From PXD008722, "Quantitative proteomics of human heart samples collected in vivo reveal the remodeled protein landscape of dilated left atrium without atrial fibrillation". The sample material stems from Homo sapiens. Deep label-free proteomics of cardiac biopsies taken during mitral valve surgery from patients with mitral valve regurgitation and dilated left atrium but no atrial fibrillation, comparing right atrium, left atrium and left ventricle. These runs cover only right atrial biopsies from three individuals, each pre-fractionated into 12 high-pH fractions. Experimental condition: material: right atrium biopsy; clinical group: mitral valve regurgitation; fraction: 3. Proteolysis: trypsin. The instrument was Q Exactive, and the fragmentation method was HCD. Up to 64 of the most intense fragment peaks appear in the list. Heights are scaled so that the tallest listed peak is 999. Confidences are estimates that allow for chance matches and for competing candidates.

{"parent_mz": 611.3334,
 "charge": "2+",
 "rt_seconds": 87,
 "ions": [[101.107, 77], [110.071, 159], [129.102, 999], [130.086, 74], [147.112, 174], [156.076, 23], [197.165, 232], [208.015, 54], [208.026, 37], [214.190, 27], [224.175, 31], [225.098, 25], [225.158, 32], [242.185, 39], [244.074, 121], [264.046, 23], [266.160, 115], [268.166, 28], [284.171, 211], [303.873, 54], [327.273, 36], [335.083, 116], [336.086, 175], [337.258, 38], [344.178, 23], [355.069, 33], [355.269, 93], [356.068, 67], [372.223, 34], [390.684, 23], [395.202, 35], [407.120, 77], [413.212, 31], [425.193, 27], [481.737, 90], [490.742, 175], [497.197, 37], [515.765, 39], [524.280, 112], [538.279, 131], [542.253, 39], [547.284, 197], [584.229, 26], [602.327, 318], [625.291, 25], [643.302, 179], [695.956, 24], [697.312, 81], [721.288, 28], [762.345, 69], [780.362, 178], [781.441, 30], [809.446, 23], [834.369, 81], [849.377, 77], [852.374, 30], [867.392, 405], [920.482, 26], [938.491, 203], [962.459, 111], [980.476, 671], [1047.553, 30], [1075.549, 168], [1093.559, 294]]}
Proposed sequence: KILSHTEEHK, near certain, 99%
Mods: none; Formula: C53H88N16O17; Theoretical neutral mass: 1220.6513 Da; Share of listed intensity explained: 79%; Cleavages seen: 9 of 9; Protein match: Very-long-chain (3R)-3-hydroxyacyl-CoA dehydratase 2 (HACD2, Q6Y1H2); Residues: 242-251; Precursor neutral mass: 1220.652 Da
Marked peaks:
101.107,a1
110.071,Imm-H
129.102,y1-H2O
130.086,y1-NH3
147.112,y1
214.190,a2
224.175,b2-H2O
225.098,int. SH
225.158,b2-NH3
242.185,b2
266.160,y2-H2O
284.171,y2
327.273,a3
337.258,b3-H2O
355.269,b3
390.684,y6^2
395.202,y3-H2O
413.212,y3
425.193,y7-H2O^2
481.737,y8-H2O^2
490.742,y8^2
497.197,int. HTEE
538.279,b9^2
542.253,y4
547.284,y9^2
602.327,parent-H2O^2
625.291,y5-H2O
643.302,y5
762.345,y6-H2O
780.362,y6
809.446,b7
849.377,y7-H2O
867.392,y7
920.482,b8-H2O
938.491,b8
962.459,y8-H2O
980.476,y8
1047.553,a9
1075.549,b9
1093.559,y9